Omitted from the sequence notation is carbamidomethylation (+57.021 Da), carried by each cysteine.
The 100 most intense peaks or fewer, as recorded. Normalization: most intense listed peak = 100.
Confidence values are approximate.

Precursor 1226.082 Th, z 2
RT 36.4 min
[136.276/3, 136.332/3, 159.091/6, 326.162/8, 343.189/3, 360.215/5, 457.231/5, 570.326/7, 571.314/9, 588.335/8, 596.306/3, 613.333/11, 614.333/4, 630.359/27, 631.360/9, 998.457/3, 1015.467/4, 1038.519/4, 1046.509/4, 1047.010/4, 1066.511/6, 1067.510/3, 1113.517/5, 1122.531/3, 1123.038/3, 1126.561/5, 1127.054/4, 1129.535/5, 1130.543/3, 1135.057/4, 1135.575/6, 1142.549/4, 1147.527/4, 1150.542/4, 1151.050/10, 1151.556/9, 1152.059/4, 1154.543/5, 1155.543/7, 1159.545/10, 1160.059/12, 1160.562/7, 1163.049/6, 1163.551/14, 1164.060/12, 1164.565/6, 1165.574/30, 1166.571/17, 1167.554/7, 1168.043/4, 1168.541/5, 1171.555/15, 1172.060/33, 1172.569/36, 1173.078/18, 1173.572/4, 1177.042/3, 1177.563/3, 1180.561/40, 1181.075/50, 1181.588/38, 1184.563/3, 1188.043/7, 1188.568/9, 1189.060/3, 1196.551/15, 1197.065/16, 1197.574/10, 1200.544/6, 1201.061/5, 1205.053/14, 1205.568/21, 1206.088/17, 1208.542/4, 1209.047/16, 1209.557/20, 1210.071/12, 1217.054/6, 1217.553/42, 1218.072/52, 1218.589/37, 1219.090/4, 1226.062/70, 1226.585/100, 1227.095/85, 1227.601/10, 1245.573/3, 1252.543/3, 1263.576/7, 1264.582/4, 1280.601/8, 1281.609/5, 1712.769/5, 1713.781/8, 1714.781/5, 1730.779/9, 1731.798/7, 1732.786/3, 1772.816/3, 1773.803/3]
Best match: WRNRCQNRDVRQYVQGCGV (confident)
Share of listed intensity explained: 16%
Bond coverage: 8 of 18
Species: Homo sapiens
Measured neutral mass: 2450.149 Da
Peak labels:
imm. W 159.091
b2-17 326.162
b2 343.189
b3 457.231
b4-17 596.306
b4 613.333
b4 13C 614.333
b7-17 998.457
b7 1015.467
y9 1066.511
y9 13C 1067.510
b8-17 1154.543
y10 1165.574
y10 13C 1166.571
b18^2 1167.554
b8 1171.555
precursor-17^2 1217.553
y11-17 1263.576
y11-17 13C 1264.582
y11 1280.601
y11 13C 1281.609

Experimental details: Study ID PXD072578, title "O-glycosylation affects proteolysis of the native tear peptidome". The sample was obtained from Homo sapiens. Experimental condition: material: tear fluid; extract: endogenous peptides (10 kDa filtrate). A protease was not used on the sample before the peptides were measured. Mass spectrometer: Orbitrap Eclipse. Fragmentation method: HCD.